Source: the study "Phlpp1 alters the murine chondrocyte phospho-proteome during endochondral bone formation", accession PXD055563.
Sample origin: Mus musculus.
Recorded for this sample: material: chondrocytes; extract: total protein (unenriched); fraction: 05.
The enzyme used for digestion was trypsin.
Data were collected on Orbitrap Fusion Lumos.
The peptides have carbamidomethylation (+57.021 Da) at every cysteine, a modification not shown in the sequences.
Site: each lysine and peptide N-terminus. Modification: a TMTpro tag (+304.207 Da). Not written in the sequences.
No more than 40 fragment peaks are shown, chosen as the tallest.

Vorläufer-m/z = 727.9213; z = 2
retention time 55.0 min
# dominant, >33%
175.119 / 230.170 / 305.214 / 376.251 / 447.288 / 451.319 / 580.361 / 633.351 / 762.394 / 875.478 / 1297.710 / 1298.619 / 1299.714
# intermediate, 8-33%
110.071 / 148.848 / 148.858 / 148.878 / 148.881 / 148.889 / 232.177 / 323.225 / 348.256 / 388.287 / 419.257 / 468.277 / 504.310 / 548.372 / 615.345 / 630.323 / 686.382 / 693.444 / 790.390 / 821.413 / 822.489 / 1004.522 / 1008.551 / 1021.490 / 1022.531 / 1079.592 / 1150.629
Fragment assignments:
m/z 305.214: tag ion
m/z 348.256: a1
m/z 376.251: b1
m/z 447.288: b2
m/z 451.319: y1
m/z 504.310: b3
m/z 580.361: y2
m/z 615.345: b4-18
m/z 633.351: b4
m/z 693.444: y3
m/z 762.394: b5
m/z 822.489: y4
m/z 875.478: b6
m/z 1004.522: b7
m/z 1008.551: y6
m/z 1079.592: y7
Top hit: AAGEELEK
Confidence: 99%
Modified residues: only the fixed ones
Formula: C51[13C]14H109N11[15N]4O21
Calculated mass: 1453.8274 Da
Intensity explained: 44%
Bonds covered: 7 of 7
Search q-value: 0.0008
Order not shown by the fragments: none